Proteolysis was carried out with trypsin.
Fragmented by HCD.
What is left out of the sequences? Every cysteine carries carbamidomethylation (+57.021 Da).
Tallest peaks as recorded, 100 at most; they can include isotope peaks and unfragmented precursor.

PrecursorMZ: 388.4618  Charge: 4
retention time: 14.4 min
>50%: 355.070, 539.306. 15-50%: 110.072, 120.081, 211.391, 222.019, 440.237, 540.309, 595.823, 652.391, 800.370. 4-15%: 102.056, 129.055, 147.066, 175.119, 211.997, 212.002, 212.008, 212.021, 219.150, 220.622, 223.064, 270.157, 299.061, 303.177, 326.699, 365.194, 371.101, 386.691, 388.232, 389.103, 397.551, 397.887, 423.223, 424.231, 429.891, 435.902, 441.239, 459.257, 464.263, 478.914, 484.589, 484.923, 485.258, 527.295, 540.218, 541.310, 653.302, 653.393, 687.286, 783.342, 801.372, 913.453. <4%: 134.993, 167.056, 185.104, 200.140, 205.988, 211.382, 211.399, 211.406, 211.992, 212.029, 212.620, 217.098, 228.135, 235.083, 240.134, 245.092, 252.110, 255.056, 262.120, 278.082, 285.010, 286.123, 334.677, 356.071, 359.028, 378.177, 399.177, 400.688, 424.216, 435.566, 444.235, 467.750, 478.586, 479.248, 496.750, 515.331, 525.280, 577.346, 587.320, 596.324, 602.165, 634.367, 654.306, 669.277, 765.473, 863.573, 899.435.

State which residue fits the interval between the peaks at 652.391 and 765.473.
The spacing comes out at 113.082. That corresponds to leucine or isoleucine (L/I), residue mass 113.084.

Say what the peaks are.
110.07 immonium H | 120.08 immonium F | 175.12 y(1) | 200.14 internal-NL-CO | 219.15 a(2) | 220.62 y(3)^2+ | 228.14 internal-NL | 252.11 internal-NH | 262.12 internal-FN | 270.16 y(4)^2+ | 303.18 y(2) | 326.70 y(5)^2+ | 365.19 internal-VHQ | 397.55 y(10)^3+ | 397.89 y(10)^3+ isotope | 399.18 internal-FNH | 435.57 y(11)^3+ | 440.24 y(3) | 441.24 y(3) isotope | 484.59 y(12)^3+ | 484.92 y(12)^3+ isotope | 485.26 y(12)^3+ 2nd isotope | 527.30 y(9)^2+ | 539.31 y(4) | 540.31 y(4) isotope | 541.31 y(4) 2nd isotope | 595.82 y(10)^2+ | 596.32 y(10)^2+ isotope | 652.39 y(5) | 653.39 y(5) isotope | 765.47 y(6) | 899.44 b(8)

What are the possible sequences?
VFNHSSNLIVHQR (very high)

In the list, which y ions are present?
y1, y2, y3, y4, y5, y6, y9, y10, y11 and y12.

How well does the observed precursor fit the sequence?
Taking 388.4601 as the calculated m/z, the error equals +4.3 ppm.

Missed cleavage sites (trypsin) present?
None present.

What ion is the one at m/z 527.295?
What appears at m/z 527.295 is y(9)^2+, namely the last 9 residues (SSNLIVHQR), charge 2+.